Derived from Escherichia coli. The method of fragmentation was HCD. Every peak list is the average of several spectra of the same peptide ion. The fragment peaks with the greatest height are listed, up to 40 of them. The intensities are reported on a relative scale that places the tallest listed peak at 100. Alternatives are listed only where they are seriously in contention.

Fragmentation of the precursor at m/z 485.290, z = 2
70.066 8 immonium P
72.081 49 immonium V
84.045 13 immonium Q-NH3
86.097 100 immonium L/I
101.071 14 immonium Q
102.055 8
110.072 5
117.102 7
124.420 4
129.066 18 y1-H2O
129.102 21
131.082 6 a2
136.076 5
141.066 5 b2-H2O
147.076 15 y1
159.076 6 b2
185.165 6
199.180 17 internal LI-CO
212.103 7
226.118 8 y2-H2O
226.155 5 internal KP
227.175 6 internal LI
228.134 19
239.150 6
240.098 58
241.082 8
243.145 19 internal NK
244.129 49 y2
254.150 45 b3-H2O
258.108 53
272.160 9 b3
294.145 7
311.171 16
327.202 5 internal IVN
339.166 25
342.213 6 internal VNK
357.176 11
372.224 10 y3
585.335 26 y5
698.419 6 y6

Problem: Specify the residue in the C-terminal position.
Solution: Glutamine, Q.

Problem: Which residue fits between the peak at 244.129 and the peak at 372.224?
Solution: The gap is 128.095, which matches lysine (K), residue mass 128.095.

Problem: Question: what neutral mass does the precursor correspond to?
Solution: M = (m/z − 1.00728) × 2 = 968.565 Da.

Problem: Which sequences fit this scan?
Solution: GTLIVNKPQ
Assignment confidence: 0.99
Other contenders: nothing close

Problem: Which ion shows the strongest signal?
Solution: The ion at m/z 86.097 is immonium L/I, corresponding to the immonium ion of leucine or isoleucine.

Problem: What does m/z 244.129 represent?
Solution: m/z 244.129 corresponds to y2, i.e. the last 2 residues (PQ), charge 1+.

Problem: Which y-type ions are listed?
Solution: y1, y2, y3, y5 and y6.